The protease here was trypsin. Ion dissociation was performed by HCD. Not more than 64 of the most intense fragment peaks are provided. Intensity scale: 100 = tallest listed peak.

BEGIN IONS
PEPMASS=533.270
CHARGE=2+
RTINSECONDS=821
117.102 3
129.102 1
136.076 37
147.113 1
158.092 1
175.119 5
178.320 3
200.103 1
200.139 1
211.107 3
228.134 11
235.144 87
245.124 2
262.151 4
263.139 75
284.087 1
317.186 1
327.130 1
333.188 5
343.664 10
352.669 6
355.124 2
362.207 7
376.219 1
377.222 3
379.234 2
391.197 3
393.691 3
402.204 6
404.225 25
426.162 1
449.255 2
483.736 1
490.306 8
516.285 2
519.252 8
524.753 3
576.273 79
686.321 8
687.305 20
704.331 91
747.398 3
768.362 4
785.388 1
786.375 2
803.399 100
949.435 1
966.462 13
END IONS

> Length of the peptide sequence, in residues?
10 residues.

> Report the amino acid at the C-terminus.
That is arginine (R).

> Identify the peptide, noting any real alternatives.
1. VYVQGDAASR, probability 99%

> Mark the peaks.
ion	m/z
y8	803.40
y7	704.33
a2	235.14
y6	576.27
b2	263.14
immonium Y	136.08
y4	404.23
y7-NH3	687.31
y9	966.46
internal VQ	228.13
y7-H2O++	343.66
y7-H2O	686.32
y5	519.25
b3	362.21
y7++	352.67
y8++	402.20
y1	175.12
y3	333.19
y2	262.15
parent-NH3++	524.75
y8-NH3++	393.69
internal YVQ	391.20
b8-H2O	786.38
y9++	483.74
internal VQ-CO	200.14
y9-NH3	949.44
y8-H2O	785.39
y1-NH3	158.09

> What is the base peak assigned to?
You are looking at y8 at m/z 803.399, which corresponds to the last 8 residues (VQGDAASR), charge 1+.

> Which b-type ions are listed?
b2 and b3.

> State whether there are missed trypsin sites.
No, none.

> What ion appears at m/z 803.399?
At m/z 803.399: y8, corresponding to the last 8 residues (VQGDAASR), charge 1+.